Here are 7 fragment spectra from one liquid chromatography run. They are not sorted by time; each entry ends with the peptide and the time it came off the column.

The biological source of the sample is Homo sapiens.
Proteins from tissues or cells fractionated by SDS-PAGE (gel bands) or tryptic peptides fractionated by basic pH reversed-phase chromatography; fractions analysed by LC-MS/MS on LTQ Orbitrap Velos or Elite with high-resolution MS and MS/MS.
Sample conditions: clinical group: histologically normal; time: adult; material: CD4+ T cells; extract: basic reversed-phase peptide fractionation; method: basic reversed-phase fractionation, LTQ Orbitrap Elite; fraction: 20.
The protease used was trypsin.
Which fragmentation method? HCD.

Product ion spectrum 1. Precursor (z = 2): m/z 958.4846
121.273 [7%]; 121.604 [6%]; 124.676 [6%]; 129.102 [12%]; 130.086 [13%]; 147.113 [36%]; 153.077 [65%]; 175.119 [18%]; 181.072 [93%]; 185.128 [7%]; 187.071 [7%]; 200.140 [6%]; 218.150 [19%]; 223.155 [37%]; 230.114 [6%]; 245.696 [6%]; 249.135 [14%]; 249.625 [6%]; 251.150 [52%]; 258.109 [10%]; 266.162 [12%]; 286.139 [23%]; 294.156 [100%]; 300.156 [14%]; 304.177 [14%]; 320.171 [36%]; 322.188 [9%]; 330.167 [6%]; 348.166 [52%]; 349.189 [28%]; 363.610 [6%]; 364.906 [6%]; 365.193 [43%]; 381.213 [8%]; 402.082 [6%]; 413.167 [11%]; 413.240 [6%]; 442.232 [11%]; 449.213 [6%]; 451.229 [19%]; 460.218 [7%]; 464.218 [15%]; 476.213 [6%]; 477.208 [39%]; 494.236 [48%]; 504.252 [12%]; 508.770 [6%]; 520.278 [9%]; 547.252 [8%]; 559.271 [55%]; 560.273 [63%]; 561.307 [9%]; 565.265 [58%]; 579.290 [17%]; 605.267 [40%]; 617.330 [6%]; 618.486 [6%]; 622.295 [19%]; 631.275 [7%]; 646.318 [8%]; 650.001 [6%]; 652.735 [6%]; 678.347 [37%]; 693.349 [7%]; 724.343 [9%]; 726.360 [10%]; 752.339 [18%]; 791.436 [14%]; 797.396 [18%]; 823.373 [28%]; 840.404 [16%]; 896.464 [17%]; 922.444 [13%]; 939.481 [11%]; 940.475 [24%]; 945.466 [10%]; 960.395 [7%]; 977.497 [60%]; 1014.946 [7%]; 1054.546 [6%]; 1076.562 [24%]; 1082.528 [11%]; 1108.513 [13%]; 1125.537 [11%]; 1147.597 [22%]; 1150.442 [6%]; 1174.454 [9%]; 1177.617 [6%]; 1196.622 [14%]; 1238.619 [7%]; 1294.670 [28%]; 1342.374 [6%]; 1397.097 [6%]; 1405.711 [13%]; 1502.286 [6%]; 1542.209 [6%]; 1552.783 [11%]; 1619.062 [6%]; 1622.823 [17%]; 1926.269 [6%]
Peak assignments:
147.113,y1
218.150,y2
349.189,y3
464.218,y4
565.265,y5
678.347,y6
791.436,y7
977.497,y9
1076.562,y10
1147.597,y11
1294.670,y12
1622.823,y15
181.072,b1
294.156,b2
365.193,b3
494.236,b4
622.295,b5
840.404,b7
1125.537,b10
1238.619,b11
129.102,y1-18
130.086,y1-17
200.140,y2-18
547.252,y5-18
1405.711,y13-17
605.267,b5-17
752.339,b6-17
823.373,b7-17
922.444,b8-17
1108.513,b10-17
153.077,a1
266.162,a2
185.128,internal LA
187.071,internal GE
230.114,internal EQ-28
258.109,internal EQ
286.139,internal VGE
300.156,internal GEI
330.167,internal ITD
413.240,internal GEII
442.232,internal LAEQ
476.213,internal AEQF
Top hit: (+43.01)-HLAEQFAVGEIITDMAK [99%]
RT: 73.5 min

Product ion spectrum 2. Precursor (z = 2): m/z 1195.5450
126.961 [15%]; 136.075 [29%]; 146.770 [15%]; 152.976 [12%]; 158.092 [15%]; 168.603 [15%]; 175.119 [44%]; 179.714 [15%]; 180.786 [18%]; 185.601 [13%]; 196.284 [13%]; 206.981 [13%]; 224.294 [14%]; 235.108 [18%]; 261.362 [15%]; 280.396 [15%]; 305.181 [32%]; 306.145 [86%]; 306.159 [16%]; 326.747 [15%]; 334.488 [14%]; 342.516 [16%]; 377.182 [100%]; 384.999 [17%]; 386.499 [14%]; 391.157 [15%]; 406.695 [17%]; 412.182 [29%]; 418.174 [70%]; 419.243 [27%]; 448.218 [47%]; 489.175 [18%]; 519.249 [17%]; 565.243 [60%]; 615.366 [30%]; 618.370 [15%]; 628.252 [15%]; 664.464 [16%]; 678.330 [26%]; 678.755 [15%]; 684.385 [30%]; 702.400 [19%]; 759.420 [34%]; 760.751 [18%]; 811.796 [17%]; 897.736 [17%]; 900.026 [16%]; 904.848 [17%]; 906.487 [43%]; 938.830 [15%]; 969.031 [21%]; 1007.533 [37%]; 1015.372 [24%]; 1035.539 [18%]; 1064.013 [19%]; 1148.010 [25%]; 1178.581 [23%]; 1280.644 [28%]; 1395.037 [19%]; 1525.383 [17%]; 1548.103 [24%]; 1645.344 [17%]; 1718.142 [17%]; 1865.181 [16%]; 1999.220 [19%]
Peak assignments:
175.119,y1
306.159,y2
419.243,y3
615.366,y5
702.400,y6
759.420,y7
906.487,y8
1007.533,y9
1280.644,y11
306.145,b2
377.182,b3
448.218,b4
158.092,y1-17
684.385,y6-18
136.075,imm(Y)
Top hit: (+43.01)-VYAAATEDMDC(+57.02)LTFGSPVLMR [99%]
RT: 80.2 min

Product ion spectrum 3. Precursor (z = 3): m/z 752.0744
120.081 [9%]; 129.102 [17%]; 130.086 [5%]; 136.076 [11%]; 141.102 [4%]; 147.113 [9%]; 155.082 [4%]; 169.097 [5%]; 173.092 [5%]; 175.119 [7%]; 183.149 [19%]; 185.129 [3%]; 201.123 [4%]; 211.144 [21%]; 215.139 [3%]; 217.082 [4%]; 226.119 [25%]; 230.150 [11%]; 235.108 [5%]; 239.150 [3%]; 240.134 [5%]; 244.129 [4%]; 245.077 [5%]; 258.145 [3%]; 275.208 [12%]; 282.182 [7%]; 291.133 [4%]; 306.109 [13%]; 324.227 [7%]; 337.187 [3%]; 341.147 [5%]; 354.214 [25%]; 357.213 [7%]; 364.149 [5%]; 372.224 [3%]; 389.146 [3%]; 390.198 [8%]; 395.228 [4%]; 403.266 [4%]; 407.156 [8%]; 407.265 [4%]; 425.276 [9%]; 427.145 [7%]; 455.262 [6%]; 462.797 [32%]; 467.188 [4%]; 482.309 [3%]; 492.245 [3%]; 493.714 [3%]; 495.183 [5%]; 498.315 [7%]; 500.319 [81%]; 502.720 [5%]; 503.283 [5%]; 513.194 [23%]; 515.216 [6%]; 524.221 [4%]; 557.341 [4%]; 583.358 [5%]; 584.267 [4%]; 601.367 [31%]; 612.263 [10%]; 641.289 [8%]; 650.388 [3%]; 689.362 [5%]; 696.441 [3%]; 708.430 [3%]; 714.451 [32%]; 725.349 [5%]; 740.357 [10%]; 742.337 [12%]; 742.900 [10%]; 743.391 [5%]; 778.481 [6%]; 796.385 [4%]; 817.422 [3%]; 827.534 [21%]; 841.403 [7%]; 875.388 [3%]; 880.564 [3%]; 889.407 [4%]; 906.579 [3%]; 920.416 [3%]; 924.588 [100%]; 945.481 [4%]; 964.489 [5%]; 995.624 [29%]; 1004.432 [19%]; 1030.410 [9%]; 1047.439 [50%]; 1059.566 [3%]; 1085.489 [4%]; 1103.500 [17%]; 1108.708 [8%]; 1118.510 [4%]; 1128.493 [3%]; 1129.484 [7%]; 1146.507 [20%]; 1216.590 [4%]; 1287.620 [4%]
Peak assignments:
147.113,y1
275.208,y2
403.266,y3
500.319,y4
601.367,y5
714.451,y6
827.534,y7
924.588,y8
462.797,y8^2+
995.624,y9
498.315,y9^2+
1108.708,y10
306.109,b2
407.156,b3
875.388,b7
1047.439,b9
524.221,b9^2+
1146.507,b10
129.102,y1-18
130.086,y1-17
482.309,y4-18
583.358,y5-18
696.441,y6-18
906.579,y8-18
389.146,b3-18
1030.410,b9-17
515.216,b9-18^2+
1128.493,b10-18
1129.484,b10-17
1118.510,a10
141.102,internal AP-28
169.097,internal AP
183.149,internal PL-28
185.129,internal IA
211.144,internal PL
215.139,internal IT
226.119,internal PQ
230.150,internal TK
282.182,internal IAP
324.227,internal PLI
341.147,internal PQD
354.214,internal KPQ
425.276,internal PLIT
455.262,internal TKPQ
513.194,internal PQDGD
612.263,internal PQDGDV
650.388,internal PLITPQ
120.081,imm(F)
Top hit: (+43.01)-N(+0.98)FTKPQDGDVIAPLITPQKK [99%]
RT: 56.7 min

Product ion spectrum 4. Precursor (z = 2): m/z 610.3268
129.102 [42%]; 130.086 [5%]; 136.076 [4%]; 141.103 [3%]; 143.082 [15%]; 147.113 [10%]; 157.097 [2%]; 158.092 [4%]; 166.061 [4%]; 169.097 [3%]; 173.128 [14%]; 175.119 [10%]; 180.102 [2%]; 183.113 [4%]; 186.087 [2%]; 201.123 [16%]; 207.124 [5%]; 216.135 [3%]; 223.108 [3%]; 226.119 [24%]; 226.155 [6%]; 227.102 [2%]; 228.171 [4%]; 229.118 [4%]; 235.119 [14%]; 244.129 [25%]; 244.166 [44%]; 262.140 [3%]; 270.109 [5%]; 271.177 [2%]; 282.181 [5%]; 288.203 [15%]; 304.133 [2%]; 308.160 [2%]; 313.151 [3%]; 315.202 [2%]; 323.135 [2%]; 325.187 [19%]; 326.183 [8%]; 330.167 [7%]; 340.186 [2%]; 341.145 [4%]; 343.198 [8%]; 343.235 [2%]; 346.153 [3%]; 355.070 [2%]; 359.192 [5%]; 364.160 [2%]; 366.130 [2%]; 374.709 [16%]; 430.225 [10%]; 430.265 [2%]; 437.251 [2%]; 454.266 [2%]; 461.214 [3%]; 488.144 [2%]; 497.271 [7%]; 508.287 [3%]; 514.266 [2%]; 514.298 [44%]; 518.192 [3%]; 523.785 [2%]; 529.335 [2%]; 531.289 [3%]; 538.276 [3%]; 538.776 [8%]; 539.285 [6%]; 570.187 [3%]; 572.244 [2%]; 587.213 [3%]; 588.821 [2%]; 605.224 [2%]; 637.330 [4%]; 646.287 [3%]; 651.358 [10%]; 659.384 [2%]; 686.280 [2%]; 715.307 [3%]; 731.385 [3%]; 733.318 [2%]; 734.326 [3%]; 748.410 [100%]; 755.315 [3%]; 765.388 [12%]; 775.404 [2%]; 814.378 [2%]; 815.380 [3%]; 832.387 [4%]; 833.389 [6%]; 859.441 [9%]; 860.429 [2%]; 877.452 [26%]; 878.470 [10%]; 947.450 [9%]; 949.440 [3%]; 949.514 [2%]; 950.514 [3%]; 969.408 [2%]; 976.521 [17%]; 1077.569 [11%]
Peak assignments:
175.119,y1
288.203,y2
514.298,y4
651.358,y5
326.183,y5^2+
748.410,y6
374.709,y6^2+
877.452,y7
976.521,y8
1077.569,y9
539.285,y9^2+
143.082,b1
244.129,b2
343.198,b3
158.092,y1-17
271.177,y2-17
497.271,y4-17
731.385,y6-17
859.441,y7-18
860.429,y7-17
430.225,y7-18^2+
226.119,b2-18
325.187,b3-18
514.266,b9-18^2+
216.135,a2
315.202,a3
173.128,internal TV-28
183.113,internal TV-18
201.123,internal TV
207.124,internal PH-28
227.102,internal EP
229.118,internal VE
235.119,internal PH
330.167,internal TVE
340.186,internal PEL
346.153,internal EPH-18
364.160,internal EPH
461.214,internal EPHP
Top hit: (+43.01)-VTVEPHPELR [99%]
RT: 38.0 min

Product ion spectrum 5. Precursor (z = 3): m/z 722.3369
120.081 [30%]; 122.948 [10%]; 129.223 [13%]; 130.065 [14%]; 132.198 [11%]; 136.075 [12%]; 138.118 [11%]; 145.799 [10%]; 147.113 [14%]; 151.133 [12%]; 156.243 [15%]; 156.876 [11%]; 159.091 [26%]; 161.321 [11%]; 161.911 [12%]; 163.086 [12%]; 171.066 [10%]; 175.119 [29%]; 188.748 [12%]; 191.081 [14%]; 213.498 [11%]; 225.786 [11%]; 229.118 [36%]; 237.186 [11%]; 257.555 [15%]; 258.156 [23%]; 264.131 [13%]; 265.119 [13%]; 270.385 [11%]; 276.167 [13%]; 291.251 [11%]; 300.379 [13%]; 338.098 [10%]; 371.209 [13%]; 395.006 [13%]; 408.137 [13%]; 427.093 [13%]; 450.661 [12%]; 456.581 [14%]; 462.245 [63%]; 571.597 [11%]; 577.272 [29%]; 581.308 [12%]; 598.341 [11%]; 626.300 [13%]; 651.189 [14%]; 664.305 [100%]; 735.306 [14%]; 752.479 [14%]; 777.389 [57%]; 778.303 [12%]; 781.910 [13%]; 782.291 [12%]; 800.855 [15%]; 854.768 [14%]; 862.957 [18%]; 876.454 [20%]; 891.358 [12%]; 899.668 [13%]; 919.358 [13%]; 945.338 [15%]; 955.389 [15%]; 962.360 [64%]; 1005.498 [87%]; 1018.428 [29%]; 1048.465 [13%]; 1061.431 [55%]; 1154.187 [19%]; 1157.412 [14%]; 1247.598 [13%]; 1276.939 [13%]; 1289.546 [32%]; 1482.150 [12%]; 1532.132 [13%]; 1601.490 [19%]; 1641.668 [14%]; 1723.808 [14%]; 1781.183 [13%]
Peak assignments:
175.119,y1
276.167,y2
462.245,y3
577.272,y4
664.305,y5
777.389,y6
876.454,y7
1005.498,y8
191.081,b1
962.360,b7
1061.431,b8
1289.546,b10
258.156,y2-18
945.338,b7-17
163.086,a1
229.118,internal VE
120.081,imm(F)
159.091,imm(W)
Top hit: (+43.01)-FFEDHENVVEVLSDWTR [99%]
RT: 80.5 min

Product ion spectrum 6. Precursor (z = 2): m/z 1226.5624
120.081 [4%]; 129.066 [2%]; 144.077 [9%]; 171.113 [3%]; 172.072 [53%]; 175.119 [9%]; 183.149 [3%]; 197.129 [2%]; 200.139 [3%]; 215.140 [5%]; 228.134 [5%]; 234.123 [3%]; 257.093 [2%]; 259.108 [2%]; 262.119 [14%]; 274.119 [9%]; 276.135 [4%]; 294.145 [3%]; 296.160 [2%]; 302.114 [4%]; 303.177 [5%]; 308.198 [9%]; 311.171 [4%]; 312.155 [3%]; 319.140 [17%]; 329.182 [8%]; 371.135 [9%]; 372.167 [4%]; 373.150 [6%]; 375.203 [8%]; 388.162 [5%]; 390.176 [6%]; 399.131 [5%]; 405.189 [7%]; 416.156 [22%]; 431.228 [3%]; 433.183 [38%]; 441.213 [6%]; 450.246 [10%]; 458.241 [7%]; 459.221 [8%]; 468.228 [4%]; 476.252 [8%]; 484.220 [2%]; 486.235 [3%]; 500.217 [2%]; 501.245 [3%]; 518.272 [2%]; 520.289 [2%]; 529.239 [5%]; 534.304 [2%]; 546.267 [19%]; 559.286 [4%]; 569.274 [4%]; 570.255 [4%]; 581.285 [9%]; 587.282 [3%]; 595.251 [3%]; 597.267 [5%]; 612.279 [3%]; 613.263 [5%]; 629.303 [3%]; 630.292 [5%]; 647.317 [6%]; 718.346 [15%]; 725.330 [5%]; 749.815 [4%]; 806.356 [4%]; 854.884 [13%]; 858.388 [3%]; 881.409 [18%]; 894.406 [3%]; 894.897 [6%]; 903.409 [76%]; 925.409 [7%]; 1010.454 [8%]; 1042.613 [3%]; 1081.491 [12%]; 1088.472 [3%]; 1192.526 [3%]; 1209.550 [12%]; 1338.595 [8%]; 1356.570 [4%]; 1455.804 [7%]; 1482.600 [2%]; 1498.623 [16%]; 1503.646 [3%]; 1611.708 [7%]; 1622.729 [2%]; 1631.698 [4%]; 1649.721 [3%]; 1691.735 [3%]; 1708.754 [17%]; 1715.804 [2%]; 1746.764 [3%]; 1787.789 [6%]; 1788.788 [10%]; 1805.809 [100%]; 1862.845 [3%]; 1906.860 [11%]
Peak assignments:
175.119,y1
303.177,y2
450.246,y3
581.285,y4
718.346,y5
881.409,y6
1010.454,y7
1081.491,y8
1209.550,y9
1338.595,y10
1498.623,y11
749.815,y11^2+
1611.708,y12
806.356,y12^2+
1708.754,y13
854.884,y13^2+
1805.809,y14
903.409,y14^2+
1906.860,y15
172.072,b1
319.140,b2
433.183,b3
546.267,b4
647.317,b5
1192.526,y9-17
1691.735,y13-17
1787.789,y14-18
1788.788,y14-17
894.406,y14-18^2+
894.897,y14-17^2+
302.114,b2-17
416.156,b3-17
529.239,b4-17
629.303,b5-18
630.292,b5-17
144.077,a1
405.189,a3
518.272,a4
197.129,internal LT-18
200.139,internal NL-28
215.140,internal LT
228.134,internal NL
234.123,internal FN-28
262.119,internal FN
276.135,internal FQ
296.160,internal TPP
308.198,internal PPI
311.171,internal NLT-18
329.182,internal NLT
375.203,internal FNL
468.228,internal PPIC(+57.02)
476.252,internal FNLT
500.217,internal PIC(+57.02)E
597.267,internal PPIC(+57.02)E
725.330,internal PPIC(+57.02)EQ
120.081,imm(F)
Top hit: (+43.01)-QFNLTPPIC(+57.02)EQAEYHMFQR [99%]
RT: 64.3 min

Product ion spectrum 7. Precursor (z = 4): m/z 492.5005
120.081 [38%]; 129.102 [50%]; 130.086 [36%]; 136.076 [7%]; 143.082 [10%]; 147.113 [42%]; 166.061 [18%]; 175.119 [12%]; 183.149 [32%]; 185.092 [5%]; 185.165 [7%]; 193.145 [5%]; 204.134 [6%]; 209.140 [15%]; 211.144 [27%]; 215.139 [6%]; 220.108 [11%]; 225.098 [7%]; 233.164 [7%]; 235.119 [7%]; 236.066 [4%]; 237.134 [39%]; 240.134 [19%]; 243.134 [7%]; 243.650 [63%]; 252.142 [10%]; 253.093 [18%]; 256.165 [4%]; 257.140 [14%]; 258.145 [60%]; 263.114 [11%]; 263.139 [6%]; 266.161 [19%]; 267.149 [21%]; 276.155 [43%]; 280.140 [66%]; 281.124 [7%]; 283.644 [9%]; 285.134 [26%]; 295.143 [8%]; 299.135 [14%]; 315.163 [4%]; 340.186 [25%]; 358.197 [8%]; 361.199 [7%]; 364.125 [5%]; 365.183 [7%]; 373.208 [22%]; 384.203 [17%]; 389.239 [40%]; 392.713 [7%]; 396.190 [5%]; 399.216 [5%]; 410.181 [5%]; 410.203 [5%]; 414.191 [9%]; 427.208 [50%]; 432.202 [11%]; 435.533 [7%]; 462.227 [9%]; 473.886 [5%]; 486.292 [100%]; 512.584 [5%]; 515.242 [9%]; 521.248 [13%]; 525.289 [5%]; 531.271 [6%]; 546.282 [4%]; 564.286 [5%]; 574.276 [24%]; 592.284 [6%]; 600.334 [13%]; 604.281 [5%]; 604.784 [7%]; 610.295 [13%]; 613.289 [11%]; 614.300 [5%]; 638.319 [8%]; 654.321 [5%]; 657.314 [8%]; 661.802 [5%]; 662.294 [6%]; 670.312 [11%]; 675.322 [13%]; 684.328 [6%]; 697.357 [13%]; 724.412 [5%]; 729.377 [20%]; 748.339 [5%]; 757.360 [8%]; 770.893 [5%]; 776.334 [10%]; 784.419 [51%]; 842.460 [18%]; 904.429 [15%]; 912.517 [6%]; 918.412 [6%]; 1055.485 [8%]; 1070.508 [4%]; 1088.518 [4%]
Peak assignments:
147.113,y1
276.155,y2
389.239,y3
486.292,y4
243.650,y4^2+
600.334,y5
784.419,y7
392.713,y7^2+
912.517,y8
525.289,y9^2+
697.357,y12^2+
770.893,y13^2+
143.082,b1
280.140,b2
427.208,b3
574.276,b4
675.322,b5
918.412,b7
592.284,b9^2+
684.328,b11^2+
129.102,y1-18
130.086,y1-17
258.145,y2-18
384.203,y7-17^2+
638.319,y11-17^2+
657.314,b5-18
252.142,a2
399.216,a3
546.282,a4
183.149,internal PL-28
185.092,internal PS
211.144,internal PL
215.139,internal LE-28
225.098,internal DH-28
243.134,internal LE
253.093,internal DH
257.140,internal HF-28
266.161,internal HK
267.149,internal FF-28
281.124,internal PSN-18
285.134,internal HF
295.143,internal FF
299.135,internal PSN
340.186,internal PLE
396.190,internal FFT
432.202,internal HFF
120.081,imm(F)
Top hit: (+43.01)-VHFFTQDHKPSNPLEK [99%]
RT: 46.8 min